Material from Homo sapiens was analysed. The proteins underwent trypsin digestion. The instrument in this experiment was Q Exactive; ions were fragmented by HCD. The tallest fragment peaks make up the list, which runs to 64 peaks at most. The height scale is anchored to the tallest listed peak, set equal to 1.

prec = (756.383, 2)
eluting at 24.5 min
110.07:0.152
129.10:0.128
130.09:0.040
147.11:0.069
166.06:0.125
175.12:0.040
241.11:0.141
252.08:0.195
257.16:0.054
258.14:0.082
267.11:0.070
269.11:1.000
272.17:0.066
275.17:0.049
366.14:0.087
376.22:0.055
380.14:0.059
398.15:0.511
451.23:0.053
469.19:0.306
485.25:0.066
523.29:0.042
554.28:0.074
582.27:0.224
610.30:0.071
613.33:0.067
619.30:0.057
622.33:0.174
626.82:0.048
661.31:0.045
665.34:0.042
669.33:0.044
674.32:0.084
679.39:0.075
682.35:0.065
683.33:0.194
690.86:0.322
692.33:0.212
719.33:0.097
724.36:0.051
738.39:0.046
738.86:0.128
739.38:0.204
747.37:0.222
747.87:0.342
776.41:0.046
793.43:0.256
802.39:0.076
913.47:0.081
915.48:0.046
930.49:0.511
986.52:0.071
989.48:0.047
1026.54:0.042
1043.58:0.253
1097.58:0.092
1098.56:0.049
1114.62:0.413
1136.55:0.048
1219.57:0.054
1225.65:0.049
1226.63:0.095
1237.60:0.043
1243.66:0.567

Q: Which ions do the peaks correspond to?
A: b(2) at 269.11, y(10) at 1243.66, b(3) at 398.15, y(7) at 930.49, y(9) at 1114.62, precursor-NH3 2+ at 747.87, y(11) 2+ at 690.86, b(4) at 469.19, y(6) at 793.43, y(8) at 1043.58, b(5) at 582.27, precursor-H2O 2+ at 747.37, b(11) 2+ at 683.33, y(10) 2+ at 622.33, immonium H at 110.07, a(2) at 241.11, y(1)-H2O at 129.10, b(6) at 719.33, y(10)-NH3 at 1226.63, y(9)-NH3 at 1097.58, b(11)-H2O 2+ at 674.32, y(2)-NH3 at 258.14, y(7)-NH3 at 913.47, y(5) at 679.39, a(5) at 554.28, b(10)-H2O 2+ at 610.30, int(HE) at 267.11, y(1) at 147.11, y(10)-H2O 2+ at 613.33, y(11)-NH3 2+ at 682.35, b(3)-H2O at 380.14, b(10) 2+ at 619.30, y(3) at 376.22, y(2)-H2O at 257.16, b(10)-H2O at 1219.57, int(HEAL) at 451.23, y(2) at 275.17, y(10)-H2O at 1225.65, b(9) at 1136.55, b(8) at 989.48, y(6)-NH3 at 776.41, b(10) at 1237.60, y(8)-NH3 at 1026.54, y(4) at 523.29, y(1)-NH3 at 130.09

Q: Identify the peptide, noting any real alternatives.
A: MHEALHNRFTQK [0.99]

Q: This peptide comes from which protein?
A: Immunoglobulin heavy constant gamma 3 (IGHG3, P01860), residues 358 to 369.

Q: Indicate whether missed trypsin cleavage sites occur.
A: The missed-cleavage count is 1, with no cut after R8.

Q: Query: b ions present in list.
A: b2, b3, b4, b5, b6, b8, b9, b10 and b11.